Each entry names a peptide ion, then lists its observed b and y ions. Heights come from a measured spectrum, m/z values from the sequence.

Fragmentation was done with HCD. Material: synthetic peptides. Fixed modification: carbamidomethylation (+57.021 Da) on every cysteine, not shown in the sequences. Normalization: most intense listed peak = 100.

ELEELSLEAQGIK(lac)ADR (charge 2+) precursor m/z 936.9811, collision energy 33
175.12; 54% (y_1) | 243.13; 49% (b_2) | 290.15; 8% (y_2) | 361.18; 18% (y_3) | 372.18; 34% (b_3) | 501.22; 9% (b_4) | 530.28; 8% (y_9++) | 561.30; 30% (y_4) | 614.30; 7% (b_5) | 674.38; 8% (y_5) |
731.40; 45% (y_6) | 859.46; 27% (y_7) | 930.50; 81% (y_8) | 1059.54; 83% (y_9) | 1172.63; 44% (y_10) | 1259.66; 100% (y_11) | 1372.74; 30% (y_12) | 1501.79; 12% (y_13) | 1630.83; 6% (y_14)

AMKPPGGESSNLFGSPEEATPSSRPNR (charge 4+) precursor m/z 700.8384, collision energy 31
175.12; 11% (y_1) | 203.08; 3% (b_2) | 320.17; 1% (b_7++) | 331.18; 1% (b_3) | 372.19; 1% (y_10+++) | 386.21; 5% (y_3) | 407.22; 3% (y_7++) | 415.21; 1% (y_11+++) | 428.21; 9% (b_9++) | 447.56; 29% (y_12+++) |
457.74; 5% (y_8++) | 471.72; 1% (b_10++) | 476.57; 4% (y_13+++) | 493.26; 8% (y_9++) | 528.74; 2% (b_11++) | 544.60; 1% (y_15+++) | 557.78; 10% (y_10++) | 582.31; 1% (b_6) | 585.28; 5% (b_12++) | 622.30; 11% (y_11++) |
639.33; 2% (b_7) | 670.83; 70% (y_12++) | 687.33; 2% (b_14++) | 714.35; 18% (y_13++) | 721.34; 2% (y_20+++) | 740.35; 5% (y_21+++) | 742.86; 100% (y_14++) | 759.36; 1% (y_22+++) | 768.37; 5% (b_8) | 791.71; 1% (y_23+++) |
813.43; 2% (y_7) | 816.39; 71% (y_15++) | 824.06; 8% (y_24+++) | 855.40; 5% (b_9) | 866.76; 3% (y_25+++) | 872.93; 16% (y_16++) | 908.41; 1% (b_18++) | 910.44; 3% (y_26+++) | 929.96; 7% (y_17++) | 942.43; 4% (b_10) |
943.93; 1% (b_19++) | 973.47; 2% (y_18++) | 1016.99; 3% (y_19++) | 1056.48; 7% (b_11) | 1081.51; 1% (y_20++) | 1110.02; 1% (y_21++) | 1138.53; 1% (y_22++) | 1169.56; 8% (b_12) | 1187.06; 1% (y_23++) | 1243.60; 1% (y_11) |
1316.63; 1% (b_13) | 1373.65; 1% (b_14) | 1460.68; 1% (b_15)

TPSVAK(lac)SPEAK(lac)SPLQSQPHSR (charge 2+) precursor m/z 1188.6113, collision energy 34
175.12; 9% (y_1) | 199.11; 15% (b_2) | 262.15; 11% (y_2) | 286.14; 16% (b_3) | 385.21; 16% (b_4) | 456.25; 26% (b_5) | 496.26; 51% (y_4) | 624.32; 7% (y_5) | 656.36; 12% (b_6) | 711.35; 19% (y_6) |
743.39; 14% (b_7) | 839.41; 12% (y_7) | 1049.55; 34% (y_9) | 1136.58; 38% (y_10) | 1336.70; 19% (y_11) | 1407.73; 19% (y_12) | 1633.83; 100% (y_14) | 1720.86; 39% (y_15)

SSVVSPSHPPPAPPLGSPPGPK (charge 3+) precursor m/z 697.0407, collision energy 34
147.11; 7% (y_1) | 175.07; 10% (b_2) | 244.17; 5% (y_2) | 274.14; 20% (b_3) | 301.19; 2% (y_3) | 373.21; 5% (b_4) | 398.24; 7% (y_4) | 425.25; 29% (y_9++) | 439.72; 1% (b_9++) | 460.24; 2% (b_5) |
473.77; 100% (y_10++) | 488.25; 1% (b_10++) | 495.29; 41% (y_5) | 557.82; 1% (y_12++) | 582.32; 5% (y_6) | 606.34; 15% (y_13++) | 620.82; 1% (b_13++) | 639.35; 27% (y_7) | 654.87; 31% (y_14++) | 723.40; 3% (y_15++) |
752.43; 18% (y_8) | 754.40; 2% (b_16++) | 781.38; 15% (b_8) | 815.44; 8% (y_17++) | 849.48; 54% (y_9) | 858.96; 15% (y_18++) | 878.44; 3% (b_9) | 908.49; 8% (y_19++) | 946.54; 28% (y_10) | 958.03; 3% (y_20++) |
1017.57; 3% (y_11) | 1114.63; 12% (y_12) | 1143.58; 44% (b_12) | 1211.68; 22% (y_13) | 1308.73; 49% (y_14)

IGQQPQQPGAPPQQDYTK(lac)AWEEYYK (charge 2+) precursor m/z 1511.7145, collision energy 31
147.11; 2% (y_1) | 171.11; 3% (b_2) | 299.17; 32% (b_3) | 310.18; 27% (y_2) | 427.23; 56% (b_4) | 473.24; 47% (y_3) | 524.28; 24% (b_5) | 602.28; 22% (y_4) | 652.34; 49% (b_6) | 731.32; 3% (y_5) |
780.40; 86% (b_7) | 877.45; 15% (b_8) | 917.40; 16% (y_6) | 934.47; 4% (b_9) | 988.44; 16% (y_7) | 1005.51; 100% (b_10) | 1009.46; 17% (y_15++) | 1073.49; 9% (y_17++) | 1122.02; 13% (y_18++) | 1146.56; 4% (b_20++) |
1186.05; 8% (y_19++) | 1199.62; 4% (b_12) | 1298.60; 3% (y_21++) | 1327.68; 6% (b_13) | 1452.67; 7% (y_10) | 1733.82; 1% (b_16) | 1920.86; 11% (y_14)